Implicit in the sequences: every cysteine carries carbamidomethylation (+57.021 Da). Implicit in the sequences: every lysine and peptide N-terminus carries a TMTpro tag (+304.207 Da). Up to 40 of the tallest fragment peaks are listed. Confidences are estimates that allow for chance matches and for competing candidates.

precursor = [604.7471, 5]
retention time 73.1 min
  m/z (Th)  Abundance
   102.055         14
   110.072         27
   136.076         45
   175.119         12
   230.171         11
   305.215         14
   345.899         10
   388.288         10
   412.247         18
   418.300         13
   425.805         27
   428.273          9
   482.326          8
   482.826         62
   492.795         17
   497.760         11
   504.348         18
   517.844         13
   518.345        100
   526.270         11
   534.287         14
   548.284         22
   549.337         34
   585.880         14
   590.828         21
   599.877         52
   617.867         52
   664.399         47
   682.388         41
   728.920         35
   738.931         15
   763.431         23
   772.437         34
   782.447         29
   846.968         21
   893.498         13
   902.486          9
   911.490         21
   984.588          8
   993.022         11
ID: LKNAYEESLEHLETFKR
Assignment confidence: firm, 99%
Other candidates: -
Mods: only the fixed ones
Molecular formula: C118[13C]21H222N28[15N]6O39
Theoretical neutral mass: 3018.6960 Da
Mass error: +1.0 ppm
Share of listed intensity explained: 83%
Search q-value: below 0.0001
Observed mass: 3018.699 Da
Stretches of unproven order: T14-K16
Peak identities: immonium E = 102.055, immonium H = 110.072, immonium Y = 136.076, y1+ = 175.119, whole tag = 305.215, y7+++ = 412.247, b1+ = 418.300, b2++ = 425.805, y4++ = 428.273, b3++ = 482.826, y5++ = 492.795, b4++ = 518.345, y6++ = 549.337, b5++ = 599.877, y7++ = 617.867, b6++ = 664.399, y8++ = 682.388, b7++ = 728.920, y9++ = 738.931, b8-H2O++ = 763.431, b8++ = 772.437, y10++ = 782.447, y11++ = 846.968, b10++ = 893.498, y12-H2O++ = 902.486, y12++ = 911.490, y5+ = 984.588, y13++ = 993.022

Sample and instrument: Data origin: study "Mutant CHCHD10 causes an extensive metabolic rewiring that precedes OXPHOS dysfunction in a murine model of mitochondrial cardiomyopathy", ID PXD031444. Species of origin: Mus musculus. Experimental condition: material: heart. Protease: trypsin. The instrument was Orbitrap Fusion Lumos, and the fragmentation method was HCD.